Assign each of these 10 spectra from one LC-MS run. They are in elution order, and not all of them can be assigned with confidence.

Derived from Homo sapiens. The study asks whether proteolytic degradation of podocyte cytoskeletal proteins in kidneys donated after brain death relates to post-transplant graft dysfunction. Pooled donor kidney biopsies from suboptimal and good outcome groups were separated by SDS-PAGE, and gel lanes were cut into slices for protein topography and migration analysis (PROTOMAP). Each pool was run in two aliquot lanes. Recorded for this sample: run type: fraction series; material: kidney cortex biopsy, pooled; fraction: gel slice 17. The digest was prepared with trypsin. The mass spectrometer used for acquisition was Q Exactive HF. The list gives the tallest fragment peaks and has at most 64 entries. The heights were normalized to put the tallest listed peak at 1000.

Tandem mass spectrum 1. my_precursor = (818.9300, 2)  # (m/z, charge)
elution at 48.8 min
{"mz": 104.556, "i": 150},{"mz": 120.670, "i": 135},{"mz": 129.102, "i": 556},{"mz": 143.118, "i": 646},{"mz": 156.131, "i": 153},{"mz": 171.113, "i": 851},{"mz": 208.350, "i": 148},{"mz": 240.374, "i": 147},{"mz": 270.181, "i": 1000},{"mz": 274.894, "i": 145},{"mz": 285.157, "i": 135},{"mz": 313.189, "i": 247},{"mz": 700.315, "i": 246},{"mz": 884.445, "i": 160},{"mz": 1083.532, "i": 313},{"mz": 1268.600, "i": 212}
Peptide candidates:
- AVVVNAAQLASYSQ(deam)SK, 0.80
- anything else, 0.20
Labelled peaks: 700.315 y6; 1083.532 y10; 1268.600 y12; 171.113 b2; 270.181 b3; 129.102 y1-H2O; 143.118 a2; 285.157 internal VNA; 313.189 internal VVN

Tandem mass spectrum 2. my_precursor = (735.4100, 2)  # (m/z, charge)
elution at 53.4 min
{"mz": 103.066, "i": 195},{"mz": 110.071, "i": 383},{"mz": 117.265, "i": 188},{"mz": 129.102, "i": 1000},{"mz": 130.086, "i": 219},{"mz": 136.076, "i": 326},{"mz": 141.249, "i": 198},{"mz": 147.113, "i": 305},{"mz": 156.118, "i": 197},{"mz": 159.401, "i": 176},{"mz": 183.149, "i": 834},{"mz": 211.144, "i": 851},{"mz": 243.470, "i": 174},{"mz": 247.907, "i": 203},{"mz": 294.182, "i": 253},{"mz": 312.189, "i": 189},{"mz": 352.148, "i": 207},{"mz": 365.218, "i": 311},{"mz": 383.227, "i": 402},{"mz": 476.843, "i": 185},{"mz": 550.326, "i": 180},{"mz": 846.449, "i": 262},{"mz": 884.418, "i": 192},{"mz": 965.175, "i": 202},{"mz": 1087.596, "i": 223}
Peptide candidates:
- (+26)-LATALQKLEEAEK, 0.40
- anything else, 0.60
Labelled peaks: 147.113 y1; 846.449 y7; 1087.596 y9; 211.144 b2; 312.189 b3; 383.227 b4; 129.102 y1-H2O; 130.086 y1-NH3; 294.182 b3-H2O; 365.218 b4-H2O; 183.149 a2

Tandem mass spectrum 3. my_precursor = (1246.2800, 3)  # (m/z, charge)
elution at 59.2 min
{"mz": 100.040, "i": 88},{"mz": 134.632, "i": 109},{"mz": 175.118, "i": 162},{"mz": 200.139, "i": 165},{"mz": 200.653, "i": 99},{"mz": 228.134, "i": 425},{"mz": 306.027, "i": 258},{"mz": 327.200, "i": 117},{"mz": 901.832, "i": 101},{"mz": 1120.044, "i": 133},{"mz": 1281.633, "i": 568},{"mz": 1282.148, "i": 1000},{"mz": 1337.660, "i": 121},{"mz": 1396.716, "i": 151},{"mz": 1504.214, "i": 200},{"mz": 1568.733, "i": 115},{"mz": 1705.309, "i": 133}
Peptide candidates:
- NLVSWESQTQPQVQ(deam)VQDEEITEDDLRLIHER at M+1, 0.25
- NLVSWESQTQPQVQVQ(deam)DEEITEDDLRLIHER at M+1, 0.25
- NLVSWESQTQ(deam)PQVQVQDEEITEDDLRLIHER at M+1, 0.20
- NLVSWESQ(deam)TQPQVQVQDEEITEDDLRLIHER at M+1, 0.15
- anything else, 0.15
Labelled peaks under the best match: 175.118 y1; 1396.716 y11; 1120.044 y18++; 1282.148 y21++; 1504.214 y25++; 1568.733 y26++; 1705.309 y28++; 228.134 b2; 327.200 b3; 1337.660 y22-NH3++; 200.139 a2

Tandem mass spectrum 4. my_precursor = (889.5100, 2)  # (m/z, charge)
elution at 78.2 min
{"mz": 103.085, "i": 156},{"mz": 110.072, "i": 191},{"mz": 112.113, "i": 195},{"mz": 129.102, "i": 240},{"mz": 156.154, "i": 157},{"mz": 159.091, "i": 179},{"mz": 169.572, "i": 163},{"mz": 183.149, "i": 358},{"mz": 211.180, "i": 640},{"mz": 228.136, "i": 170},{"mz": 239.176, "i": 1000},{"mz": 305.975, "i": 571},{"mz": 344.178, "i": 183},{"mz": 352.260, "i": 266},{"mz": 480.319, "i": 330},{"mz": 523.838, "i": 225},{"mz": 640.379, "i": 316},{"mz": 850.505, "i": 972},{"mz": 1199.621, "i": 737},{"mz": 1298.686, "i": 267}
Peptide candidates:
- (+26)-VLIQVGYEPLPPTIGR, 0.40
- anything else, 0.60
Labelled peaks: 640.379 y6; 850.505 y8; 239.176 b2; 352.260 b3; 480.319 b4; 211.180 a2; 228.136 internal QV

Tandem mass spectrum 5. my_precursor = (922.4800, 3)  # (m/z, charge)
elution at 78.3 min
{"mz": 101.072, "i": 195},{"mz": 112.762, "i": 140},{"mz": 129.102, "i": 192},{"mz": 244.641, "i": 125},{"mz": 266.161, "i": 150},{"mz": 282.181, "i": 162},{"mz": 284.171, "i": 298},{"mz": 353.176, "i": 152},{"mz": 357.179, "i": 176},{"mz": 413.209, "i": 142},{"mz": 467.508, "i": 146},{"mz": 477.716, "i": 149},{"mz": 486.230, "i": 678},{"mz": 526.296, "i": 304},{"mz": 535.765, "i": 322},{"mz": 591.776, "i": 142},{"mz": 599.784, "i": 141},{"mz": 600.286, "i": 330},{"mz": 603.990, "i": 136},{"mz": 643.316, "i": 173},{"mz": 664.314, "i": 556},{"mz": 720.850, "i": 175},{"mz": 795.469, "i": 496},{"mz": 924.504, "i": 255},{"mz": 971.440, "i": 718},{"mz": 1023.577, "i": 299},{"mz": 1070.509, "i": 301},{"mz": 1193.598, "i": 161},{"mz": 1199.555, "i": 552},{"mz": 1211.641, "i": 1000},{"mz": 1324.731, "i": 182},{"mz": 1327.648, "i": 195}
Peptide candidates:
- ATGREQEAQVEQLLGMVEGLVLEHK at M+1, 0.99
Elemental formula: C118H198N34O40S
Labelled peaks: 284.171 y2; 413.209 y3; 526.296 y4; 795.469 y7; 924.504 y8; 1023.577 y9; 1211.641 y11; 1324.731 y12; 643.316 b6; 971.440 b9; 486.230 b9++; 1070.509 b10; 535.765 b10++; 1199.555 b11; 600.286 b11++; 1327.648 b12; 664.314 b12++; 720.850 b13++; 129.102 y1-H2O; 266.161 y2-H2O; 477.716 b9-NH3++; 591.776 b11-NH3++; 101.072 Imm-Q

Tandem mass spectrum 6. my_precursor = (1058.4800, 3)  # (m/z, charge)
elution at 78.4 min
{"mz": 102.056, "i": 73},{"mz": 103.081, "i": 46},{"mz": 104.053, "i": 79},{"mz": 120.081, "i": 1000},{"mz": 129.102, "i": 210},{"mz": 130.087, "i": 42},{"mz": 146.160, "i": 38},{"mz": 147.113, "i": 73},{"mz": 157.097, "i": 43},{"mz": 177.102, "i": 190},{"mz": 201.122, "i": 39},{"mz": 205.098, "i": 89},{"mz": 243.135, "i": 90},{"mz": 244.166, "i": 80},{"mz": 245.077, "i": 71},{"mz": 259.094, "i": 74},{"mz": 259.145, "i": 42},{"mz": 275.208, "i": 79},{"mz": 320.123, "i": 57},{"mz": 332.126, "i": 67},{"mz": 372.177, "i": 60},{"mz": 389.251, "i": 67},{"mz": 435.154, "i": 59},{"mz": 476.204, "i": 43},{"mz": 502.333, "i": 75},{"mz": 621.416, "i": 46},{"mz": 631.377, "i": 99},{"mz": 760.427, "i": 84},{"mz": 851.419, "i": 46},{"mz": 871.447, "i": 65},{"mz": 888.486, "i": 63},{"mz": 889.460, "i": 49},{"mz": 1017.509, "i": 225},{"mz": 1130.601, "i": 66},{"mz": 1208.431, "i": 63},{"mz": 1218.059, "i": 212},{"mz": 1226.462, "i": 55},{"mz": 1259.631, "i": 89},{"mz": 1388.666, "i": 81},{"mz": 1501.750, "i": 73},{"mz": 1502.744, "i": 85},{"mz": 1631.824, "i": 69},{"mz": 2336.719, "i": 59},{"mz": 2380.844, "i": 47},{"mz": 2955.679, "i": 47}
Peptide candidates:
- VGFGDDFDEDELMAELEELEQEELNKK at M+2, 0.99
Elemental formula: C136H207N31O54S
Labelled peaks: 147.113 y1; 275.208 y2; 389.251 y3; 502.333 y4; 631.377 y5; 760.427 y6; 888.486 y7; 1017.509 y8; 1130.601 y9; 1259.631 y10; 1388.666 y11; 1501.750 y12; 851.419 y14++; 157.097 b2; 1226.462 b11; 130.087 y1-NH3; 871.447 y7-NH3; 1208.431 b11-H2O; 129.102 a2; 177.102 internal GF-CO; 205.098 internal GF; 243.135 internal EL; 245.077 internal DE; 259.094 internal EE; 320.123 internal FGD; 332.126 internal MAE; 372.177 internal ELE; 435.154 internal FGDD; 102.056 Imm-E; 104.053 Imm-M; 120.081 Imm-F; 1502.744 y12 iso1

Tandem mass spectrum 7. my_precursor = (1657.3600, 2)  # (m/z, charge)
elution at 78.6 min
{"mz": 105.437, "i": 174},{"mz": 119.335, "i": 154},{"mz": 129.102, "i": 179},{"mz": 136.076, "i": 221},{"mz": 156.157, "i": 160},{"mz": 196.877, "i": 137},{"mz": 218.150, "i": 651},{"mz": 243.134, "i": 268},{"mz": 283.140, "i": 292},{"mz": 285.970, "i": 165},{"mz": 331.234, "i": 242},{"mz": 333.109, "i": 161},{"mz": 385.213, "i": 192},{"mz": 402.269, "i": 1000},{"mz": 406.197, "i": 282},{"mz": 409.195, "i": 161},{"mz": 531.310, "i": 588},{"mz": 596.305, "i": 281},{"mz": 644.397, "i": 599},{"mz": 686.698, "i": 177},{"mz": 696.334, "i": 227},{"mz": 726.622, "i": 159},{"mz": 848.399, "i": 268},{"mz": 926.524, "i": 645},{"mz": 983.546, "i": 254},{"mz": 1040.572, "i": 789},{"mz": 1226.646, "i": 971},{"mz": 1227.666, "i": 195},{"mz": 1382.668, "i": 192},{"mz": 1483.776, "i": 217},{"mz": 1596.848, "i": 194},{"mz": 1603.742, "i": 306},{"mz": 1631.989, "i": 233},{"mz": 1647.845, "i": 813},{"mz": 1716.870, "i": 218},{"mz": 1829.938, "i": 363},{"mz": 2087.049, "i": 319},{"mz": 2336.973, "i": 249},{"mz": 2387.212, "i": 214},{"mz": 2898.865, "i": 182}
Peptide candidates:
- ELYLEEALQNERDLLGTVWGGPANLEAIAK at M+1, 0.98
Elemental formula: C148H234N38O48
Labelled peaks: 218.150 y2; 331.234 y3; 402.269 y4; 531.310 y5; 644.397 y6; 926.524 y9; 983.546 y10; 1040.572 y11; 1226.646 y12; 1483.776 y15; 1596.848 y16; 243.134 b2; 406.197 b3; 848.399 b7; 1603.742 b13; 1716.870 b14; 1829.938 b15; 2087.049 b18; 2387.212 b21; 129.102 y1-H2O; 1647.845 p-H2O++; 283.140 internal PAN; 596.305 internal PANLEA; 136.076 Imm-Y

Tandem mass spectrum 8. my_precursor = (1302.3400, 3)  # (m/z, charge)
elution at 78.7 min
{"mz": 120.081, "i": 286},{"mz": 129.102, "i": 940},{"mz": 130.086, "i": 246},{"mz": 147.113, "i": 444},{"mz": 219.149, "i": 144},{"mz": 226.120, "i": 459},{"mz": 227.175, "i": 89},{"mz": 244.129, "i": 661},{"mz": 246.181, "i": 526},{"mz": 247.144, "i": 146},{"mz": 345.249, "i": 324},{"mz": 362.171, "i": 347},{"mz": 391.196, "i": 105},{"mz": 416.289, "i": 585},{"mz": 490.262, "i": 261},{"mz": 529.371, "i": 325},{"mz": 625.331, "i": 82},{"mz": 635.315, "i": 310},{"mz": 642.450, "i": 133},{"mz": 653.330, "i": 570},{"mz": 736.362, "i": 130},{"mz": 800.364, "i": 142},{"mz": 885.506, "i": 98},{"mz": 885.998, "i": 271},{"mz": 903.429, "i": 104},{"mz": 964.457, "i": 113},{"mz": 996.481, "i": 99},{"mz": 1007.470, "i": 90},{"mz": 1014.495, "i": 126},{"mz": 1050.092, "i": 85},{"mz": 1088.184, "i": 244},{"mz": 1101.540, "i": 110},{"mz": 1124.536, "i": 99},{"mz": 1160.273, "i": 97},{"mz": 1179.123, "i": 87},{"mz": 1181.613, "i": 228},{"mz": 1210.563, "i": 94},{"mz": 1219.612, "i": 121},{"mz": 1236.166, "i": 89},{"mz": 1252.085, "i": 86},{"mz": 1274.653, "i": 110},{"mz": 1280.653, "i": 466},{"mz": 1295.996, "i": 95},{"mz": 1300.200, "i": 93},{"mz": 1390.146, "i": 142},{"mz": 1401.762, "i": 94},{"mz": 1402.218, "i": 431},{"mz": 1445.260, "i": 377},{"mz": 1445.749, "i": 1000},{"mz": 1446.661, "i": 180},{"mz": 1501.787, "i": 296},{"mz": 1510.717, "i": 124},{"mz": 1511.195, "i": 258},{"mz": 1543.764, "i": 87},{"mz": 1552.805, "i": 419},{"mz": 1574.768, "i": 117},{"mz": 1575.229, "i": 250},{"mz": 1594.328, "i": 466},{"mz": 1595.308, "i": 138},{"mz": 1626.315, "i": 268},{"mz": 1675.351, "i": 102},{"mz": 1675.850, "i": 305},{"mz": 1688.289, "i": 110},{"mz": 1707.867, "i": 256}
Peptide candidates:
- VFDKYM(ox)TISGFQIEETIDRETSGN(deam)LEQLLLAVVK at M+1, 0.50
- VFDKYM(ox)TISGFQ(deam)IEETIDRETSGNLEQLLLAVVK at M+1, 0.35
Labelled peaks under the best match: 147.113 y1; 246.181 y2; 345.249 y3; 416.289 y4; 529.371 y5; 642.450 y6; 885.998 y16++; 1236.166 y22++; 1300.200 y23++; 1402.218 y25++; 1445.749 y26++; 1552.805 y28++; 1626.315 y29++; 1707.867 y30++; 1181.613 y31+++; 247.144 b2; 362.171 b3; 490.262 b4; 653.330 b5; 800.364 b6; 1014.495 b8; 1101.540 b9; 1390.146 b24++; 1446.661 b25++; 1511.195 b26++; 1575.229 b27++; 1688.289 b29++; 129.102 y1-H2O; 130.086 y1-NH3; 1594.328 y29-CH4SO++; 635.315 b5-H2O; 736.362 b6-CH4SO; 996.481 b8-H2O; 1252.085 b21-NH3++; 219.149 a2; 625.331 a5; 1295.996 p-H2O+++; 227.175 internal LL; 244.129 internal DK; 391.196 internal FDK; 120.081 Imm-F

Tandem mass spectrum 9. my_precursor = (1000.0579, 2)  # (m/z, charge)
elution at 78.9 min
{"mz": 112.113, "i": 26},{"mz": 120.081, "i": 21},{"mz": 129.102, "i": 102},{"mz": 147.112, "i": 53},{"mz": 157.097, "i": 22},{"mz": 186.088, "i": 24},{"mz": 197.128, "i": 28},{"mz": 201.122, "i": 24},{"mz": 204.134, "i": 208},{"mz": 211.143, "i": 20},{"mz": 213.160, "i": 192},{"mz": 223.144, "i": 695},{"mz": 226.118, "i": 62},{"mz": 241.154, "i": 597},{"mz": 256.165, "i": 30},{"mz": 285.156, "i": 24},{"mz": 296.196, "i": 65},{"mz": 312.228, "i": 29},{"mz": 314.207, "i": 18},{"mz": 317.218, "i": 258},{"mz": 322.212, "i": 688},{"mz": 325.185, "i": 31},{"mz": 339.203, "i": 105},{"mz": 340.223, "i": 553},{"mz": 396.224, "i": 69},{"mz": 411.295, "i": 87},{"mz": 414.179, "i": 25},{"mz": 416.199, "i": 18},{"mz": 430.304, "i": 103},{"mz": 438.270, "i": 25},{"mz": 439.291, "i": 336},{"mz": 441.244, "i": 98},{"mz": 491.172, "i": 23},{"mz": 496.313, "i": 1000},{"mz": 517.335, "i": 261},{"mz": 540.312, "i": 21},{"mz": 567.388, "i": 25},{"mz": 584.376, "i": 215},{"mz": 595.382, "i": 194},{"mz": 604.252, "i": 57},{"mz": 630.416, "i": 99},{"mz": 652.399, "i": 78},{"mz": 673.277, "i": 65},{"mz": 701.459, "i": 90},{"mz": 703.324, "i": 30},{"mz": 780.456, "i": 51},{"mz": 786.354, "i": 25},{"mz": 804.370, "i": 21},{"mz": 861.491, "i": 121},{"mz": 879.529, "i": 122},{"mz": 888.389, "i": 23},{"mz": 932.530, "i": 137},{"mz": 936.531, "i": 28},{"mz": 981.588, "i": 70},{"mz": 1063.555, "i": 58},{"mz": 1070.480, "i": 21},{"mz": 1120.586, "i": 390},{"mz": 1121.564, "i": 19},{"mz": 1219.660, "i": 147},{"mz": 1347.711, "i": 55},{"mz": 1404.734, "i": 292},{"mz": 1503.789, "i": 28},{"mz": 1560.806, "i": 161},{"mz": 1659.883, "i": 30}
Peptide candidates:
- (+26)-ITVVGVGQVGMAC(cam)AISILGK, 0.90
Labelled peaks: 147.112 y1; 204.134 y2; 317.218 y3; 430.304 y4; 517.335 y5; 630.416 y6; 701.459 y7; 861.491 y8; 932.530 y9; 1063.555 y10; 1120.586 y11; 1219.660 y12; 1347.711 y13; 1404.734 y14; 1503.789 y15; 1560.806 y16; 1659.883 y17; 241.154 b2; 340.223 b3; 439.291 b4; 496.313 b5; 595.382 b6; 652.399 b7; 780.456 b8; 879.529 b9; 129.102 y1-H2O; 223.144 b2-H2O; 322.212 b3-H2O; 112.113 a1; 213.160 a2; 312.228 a3; 411.295 a4; 567.388 a6; 157.097 internal VG; 186.088 internal GQ; 201.122 internal TV; 256.165 internal VVG; 285.156 internal VGQ; 296.196 internal ISI-H2O; 314.207 internal ISI; 416.199 internal QVGM

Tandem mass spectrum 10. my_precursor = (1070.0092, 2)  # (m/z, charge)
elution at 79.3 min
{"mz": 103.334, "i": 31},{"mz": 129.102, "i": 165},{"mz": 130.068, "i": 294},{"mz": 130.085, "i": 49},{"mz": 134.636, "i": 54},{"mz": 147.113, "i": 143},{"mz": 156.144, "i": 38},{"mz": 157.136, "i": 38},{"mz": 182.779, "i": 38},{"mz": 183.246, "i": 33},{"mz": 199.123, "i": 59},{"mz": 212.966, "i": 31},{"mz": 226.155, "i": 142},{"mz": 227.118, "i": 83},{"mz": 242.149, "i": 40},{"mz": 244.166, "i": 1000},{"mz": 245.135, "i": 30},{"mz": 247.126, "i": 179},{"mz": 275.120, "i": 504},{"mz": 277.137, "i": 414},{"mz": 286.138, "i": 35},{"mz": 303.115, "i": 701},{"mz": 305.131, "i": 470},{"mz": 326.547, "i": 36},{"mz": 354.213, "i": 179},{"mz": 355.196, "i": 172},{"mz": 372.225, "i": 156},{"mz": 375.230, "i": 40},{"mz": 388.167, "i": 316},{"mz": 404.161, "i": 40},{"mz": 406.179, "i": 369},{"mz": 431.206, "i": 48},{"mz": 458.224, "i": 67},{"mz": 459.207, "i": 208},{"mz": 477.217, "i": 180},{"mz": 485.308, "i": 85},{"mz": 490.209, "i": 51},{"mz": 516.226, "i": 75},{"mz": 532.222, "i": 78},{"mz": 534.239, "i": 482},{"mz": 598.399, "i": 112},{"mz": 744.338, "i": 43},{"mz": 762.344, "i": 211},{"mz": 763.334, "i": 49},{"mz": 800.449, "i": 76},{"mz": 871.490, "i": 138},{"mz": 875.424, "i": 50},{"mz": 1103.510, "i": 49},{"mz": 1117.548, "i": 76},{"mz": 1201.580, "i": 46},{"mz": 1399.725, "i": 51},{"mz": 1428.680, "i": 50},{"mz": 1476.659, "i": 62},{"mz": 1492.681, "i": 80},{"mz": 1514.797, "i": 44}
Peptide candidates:
- (+26)-MFTAGIDLM(ox)DMASDILQPK, 0.85
- anything else, 0.15
Labelled peaks: 147.113 y1; 244.166 y2; 372.225 y3; 485.308 y4; 598.399 y5; 800.449 y7; 871.490 y8; 1117.548 y10; 1492.681 y13; 305.131 b2; 406.179 b3; 477.217 b4; 534.239 b5; 762.344 b7; 875.424 b8; 129.102 y1-H2O; 130.085 y1-NH3; 226.155 y2-H2O; 354.213 y3-H2O; 355.196 y3-NH3; 388.167 b3-H2O; 459.207 b4-H2O; 516.226 b5-H2O; 744.338 b7-H2O; 130.068 a1; 277.137 a2; 242.149 internal LQ; 286.138 internal GID